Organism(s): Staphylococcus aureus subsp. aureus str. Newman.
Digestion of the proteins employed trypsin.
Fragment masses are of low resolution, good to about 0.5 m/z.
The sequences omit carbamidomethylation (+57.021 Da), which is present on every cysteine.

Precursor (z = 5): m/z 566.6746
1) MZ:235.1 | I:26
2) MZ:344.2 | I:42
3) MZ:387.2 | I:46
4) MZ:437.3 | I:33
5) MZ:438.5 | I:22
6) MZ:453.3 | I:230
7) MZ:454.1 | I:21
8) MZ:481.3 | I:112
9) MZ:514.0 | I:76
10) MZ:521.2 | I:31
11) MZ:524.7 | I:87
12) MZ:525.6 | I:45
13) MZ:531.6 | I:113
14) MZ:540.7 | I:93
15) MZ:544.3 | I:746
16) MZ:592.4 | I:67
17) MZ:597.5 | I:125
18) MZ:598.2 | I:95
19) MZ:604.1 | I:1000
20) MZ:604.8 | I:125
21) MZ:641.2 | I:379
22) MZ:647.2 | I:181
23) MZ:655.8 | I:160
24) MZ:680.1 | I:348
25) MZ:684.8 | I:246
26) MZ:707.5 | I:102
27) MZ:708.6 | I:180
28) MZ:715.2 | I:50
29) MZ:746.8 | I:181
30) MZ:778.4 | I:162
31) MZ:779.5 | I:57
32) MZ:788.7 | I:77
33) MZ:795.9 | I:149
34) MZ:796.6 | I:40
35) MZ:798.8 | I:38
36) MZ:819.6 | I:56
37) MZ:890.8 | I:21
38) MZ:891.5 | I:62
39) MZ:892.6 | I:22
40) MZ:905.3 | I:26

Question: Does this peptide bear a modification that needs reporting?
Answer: Yes, the following: a heavy SILAC label on K14 and a heavy SILAC label on R23.

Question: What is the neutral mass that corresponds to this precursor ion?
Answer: 2828.337 Da = 5 × (m/z − 1.00728).

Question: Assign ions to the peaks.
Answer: 437.3 y3, 524.7 y8++, 592.4 b5, 604.1 y14+++, 641.2 y15-H2O+++, 647.2 y15+++, 684.8 y16+++, 707.5 b6, 708.6 y17+++, 746.8 y18+++ or b19-H2O+++, 778.4 b7, 779.5 b7 isotope, 788.7 y12++, 795.9 y19+++, 819.6 y20+++

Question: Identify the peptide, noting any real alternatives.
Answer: LPYAFDALEPHFDK[Label:13C(6)15N(2)]ETMEIHHDR[Label:13C(6)15N(4)]
Confidence: 99%

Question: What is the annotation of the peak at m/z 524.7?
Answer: m/z 524.7 represents y8++, namely the last 8 residues (TMEIHHDR), charge 2+.